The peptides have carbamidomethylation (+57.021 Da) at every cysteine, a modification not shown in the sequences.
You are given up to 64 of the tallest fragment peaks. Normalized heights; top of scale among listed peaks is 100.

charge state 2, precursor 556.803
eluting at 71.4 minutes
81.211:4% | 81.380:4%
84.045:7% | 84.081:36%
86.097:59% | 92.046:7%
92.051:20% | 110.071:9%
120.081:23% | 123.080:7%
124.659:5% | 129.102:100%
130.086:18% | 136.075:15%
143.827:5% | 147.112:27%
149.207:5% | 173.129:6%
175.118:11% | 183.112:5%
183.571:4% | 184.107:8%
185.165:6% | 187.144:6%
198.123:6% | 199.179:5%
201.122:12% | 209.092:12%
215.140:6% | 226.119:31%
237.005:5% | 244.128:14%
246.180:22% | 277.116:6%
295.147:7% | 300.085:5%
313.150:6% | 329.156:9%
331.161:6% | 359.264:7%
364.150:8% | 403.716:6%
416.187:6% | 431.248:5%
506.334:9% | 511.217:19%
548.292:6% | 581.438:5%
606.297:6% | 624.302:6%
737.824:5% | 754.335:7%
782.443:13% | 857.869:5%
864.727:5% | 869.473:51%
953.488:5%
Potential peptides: unassigned
Measured neutral mass: 1111.591 Da

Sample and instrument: Proteolysis: trypsin. Peptides were fragmented with HCD and the spectra were recorded on Q Exactive.